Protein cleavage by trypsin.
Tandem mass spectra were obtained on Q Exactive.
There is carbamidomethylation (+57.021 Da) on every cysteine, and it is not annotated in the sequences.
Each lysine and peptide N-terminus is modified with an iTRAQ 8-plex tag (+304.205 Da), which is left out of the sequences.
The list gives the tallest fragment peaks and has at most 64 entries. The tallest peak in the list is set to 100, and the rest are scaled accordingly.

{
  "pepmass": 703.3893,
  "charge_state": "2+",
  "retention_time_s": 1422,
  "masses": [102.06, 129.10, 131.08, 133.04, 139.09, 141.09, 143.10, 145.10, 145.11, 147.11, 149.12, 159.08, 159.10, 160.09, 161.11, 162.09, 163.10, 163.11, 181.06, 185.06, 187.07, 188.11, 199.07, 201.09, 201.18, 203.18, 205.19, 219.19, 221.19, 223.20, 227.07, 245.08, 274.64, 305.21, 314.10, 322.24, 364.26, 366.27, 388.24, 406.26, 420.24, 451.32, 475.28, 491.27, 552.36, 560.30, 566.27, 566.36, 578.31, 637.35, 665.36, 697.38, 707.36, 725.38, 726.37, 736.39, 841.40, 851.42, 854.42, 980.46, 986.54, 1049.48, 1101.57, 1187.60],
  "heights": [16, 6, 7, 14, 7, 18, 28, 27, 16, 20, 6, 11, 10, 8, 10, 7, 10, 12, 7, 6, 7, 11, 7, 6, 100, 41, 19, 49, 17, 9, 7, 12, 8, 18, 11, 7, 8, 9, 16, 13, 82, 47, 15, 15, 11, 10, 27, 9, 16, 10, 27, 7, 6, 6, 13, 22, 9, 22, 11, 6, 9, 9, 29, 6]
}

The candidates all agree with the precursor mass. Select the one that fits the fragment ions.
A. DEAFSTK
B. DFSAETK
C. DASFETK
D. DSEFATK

Selected: C, DASFETK. Count the b and y ions that match: 5 for A, 6 for B, 8 for C and 5 for D.

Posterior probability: 0.99
Peak labels:
102.06	immonium E
305.21	intact tag
420.24	b1
451.32	y1
491.27	b2
552.36	y2
560.30	b3-H2O
578.31	b3
697.38	a4
707.36	b4-H2O
725.38	b4
854.42	b5
986.54	y6